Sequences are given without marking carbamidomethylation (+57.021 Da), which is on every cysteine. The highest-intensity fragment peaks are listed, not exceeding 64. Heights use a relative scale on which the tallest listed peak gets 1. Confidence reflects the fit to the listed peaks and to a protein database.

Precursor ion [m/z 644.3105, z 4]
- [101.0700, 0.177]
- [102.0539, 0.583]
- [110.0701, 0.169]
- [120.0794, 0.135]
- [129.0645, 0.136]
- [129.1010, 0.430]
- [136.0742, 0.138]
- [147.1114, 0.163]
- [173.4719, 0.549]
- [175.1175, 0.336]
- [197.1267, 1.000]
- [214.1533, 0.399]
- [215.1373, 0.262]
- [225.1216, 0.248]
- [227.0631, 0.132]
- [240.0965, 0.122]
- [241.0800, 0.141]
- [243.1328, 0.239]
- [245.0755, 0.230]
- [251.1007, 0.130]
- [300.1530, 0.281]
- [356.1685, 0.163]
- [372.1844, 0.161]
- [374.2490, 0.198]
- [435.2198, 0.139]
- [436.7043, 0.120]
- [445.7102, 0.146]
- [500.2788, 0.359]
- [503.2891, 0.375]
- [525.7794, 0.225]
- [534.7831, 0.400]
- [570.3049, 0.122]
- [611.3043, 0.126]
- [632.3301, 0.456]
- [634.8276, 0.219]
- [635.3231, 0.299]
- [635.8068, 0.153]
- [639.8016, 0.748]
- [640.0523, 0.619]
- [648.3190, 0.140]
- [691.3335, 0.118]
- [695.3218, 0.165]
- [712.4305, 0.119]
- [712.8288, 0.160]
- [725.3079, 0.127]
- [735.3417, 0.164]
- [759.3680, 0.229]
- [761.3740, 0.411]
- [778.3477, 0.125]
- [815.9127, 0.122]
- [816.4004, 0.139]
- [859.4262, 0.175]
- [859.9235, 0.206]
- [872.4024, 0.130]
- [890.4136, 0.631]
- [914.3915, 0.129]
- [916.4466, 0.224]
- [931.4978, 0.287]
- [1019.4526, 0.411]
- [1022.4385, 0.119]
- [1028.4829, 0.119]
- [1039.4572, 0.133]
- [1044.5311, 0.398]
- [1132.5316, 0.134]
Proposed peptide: QLEDEQNSLKEQLEEEEEAKR, 99%
Elemental formula: C105H172N30O45
Calculated monoisotopic mass: 2573.2093 Da
Explained intensity: 56%
Bond coverage: 14 of 20
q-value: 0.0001
Protein: Myosin-9 (ROHU_007239, A0A498MEV5)
Position in protein: 836-856
Species: Labeo rohita
Precursor neutral mass: 2573.213 Da
Matched peaks:
m/z 101.0700: a1+
m/z 102.0539: Imm-E
m/z 175.1175: y1+
m/z 214.1533: a2+
m/z 215.1373: int(LE-CO)
m/z 225.1216: b2-NH3+
m/z 227.0631: int(ED-H2O)
m/z 243.1328: int(LE)
m/z 245.0755: int(ED)
m/z 372.1844: y6-H2O++
m/z 374.2490: y3+
m/z 436.7043: y7-H2O++
m/z 445.7102: y7++
m/z 503.2891: y4+
m/z 611.3043: y15+++
m/z 632.3301: y5+
m/z 639.8016: prec-H2O++++
m/z 640.0523: prec-NH3++++
m/z 695.3218: y11++
m/z 712.8288: b12-H2O++
m/z 725.3079: b6-H2O+
m/z 735.3417: y18+++
m/z 759.3680: y12++
m/z 761.3740: y6+
m/z 815.9127: y13++
m/z 859.4262: y14++
m/z 859.9235: y14++ iso1
m/z 872.4024: y7-H2O+
m/z 890.4136: y7+
m/z 916.4466: y15++
m/z 1019.4526: y8+
m/z 1039.4572: b9-H2O+
m/z 1132.5316: y9+

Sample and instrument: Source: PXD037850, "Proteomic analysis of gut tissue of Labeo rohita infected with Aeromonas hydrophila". This one is from Labeo rohita. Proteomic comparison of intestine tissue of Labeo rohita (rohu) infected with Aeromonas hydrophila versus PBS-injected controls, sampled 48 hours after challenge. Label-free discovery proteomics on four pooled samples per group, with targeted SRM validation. Experimental condition: material: intestine tissue; treatment: vehicle (PBS injection); time: 48 hours post infection. Cleaved with trypsin. Peptides were fragmented with HCD and the spectra were recorded on Orbitrap Fusion.